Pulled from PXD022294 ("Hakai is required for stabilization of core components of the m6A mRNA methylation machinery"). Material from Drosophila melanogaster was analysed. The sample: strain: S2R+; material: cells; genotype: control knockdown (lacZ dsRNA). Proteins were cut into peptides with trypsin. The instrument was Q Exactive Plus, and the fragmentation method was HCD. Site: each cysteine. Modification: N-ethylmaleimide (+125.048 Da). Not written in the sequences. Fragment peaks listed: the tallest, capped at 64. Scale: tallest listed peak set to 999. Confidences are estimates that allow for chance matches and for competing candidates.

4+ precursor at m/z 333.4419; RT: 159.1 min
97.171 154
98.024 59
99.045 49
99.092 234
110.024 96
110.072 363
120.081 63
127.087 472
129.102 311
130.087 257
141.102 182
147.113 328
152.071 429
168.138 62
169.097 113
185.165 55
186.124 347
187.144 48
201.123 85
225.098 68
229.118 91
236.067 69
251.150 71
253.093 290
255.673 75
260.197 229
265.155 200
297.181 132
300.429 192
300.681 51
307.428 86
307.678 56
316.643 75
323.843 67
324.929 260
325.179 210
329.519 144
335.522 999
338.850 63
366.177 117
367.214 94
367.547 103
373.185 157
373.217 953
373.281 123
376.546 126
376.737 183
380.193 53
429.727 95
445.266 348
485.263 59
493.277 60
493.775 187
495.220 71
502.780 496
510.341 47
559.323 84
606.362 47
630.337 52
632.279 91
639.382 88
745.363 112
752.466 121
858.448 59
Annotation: 147.113 y1; 260.197 y2; 373.281 y3; 187.144 y3++; 510.341 y4; 255.673 y4++; 639.382 y5; 752.466 y6; 376.737 y6++; 445.266 y7++; 297.181 y7+++; 502.780 y8++; 335.522 y8+++; 559.323 y9++; 373.217 y9+++; 129.102 y1-H2O; 130.087 y1-NH3; 493.775 y8-H2O++; 186.124 a2; 201.123 internal-ID-CO; 225.098 internal-DH-CO; 229.118 internal-ID; 251.150 internal-HI; 253.093 internal-DH; 366.177 internal-IDH; 380.193 internal-HIE; 493.277 internal-IEHL; 495.220 internal-DHIE; 110.072 immonium H
Ranked matches:
1) NVIDHIEHLLK (0.99)
Modified residues: none
Calculated monoisotopic mass: 1329.7405 Da
Precursor mass error: -1.5 ppm
Intensity explained: 60%
Backbone bonds with an ion: 9 of 10
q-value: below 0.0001
Protein's organism: Drosophila melanogaster
Neutral mass: 1329.738 Da
Residues the ladder does not order: N1-V2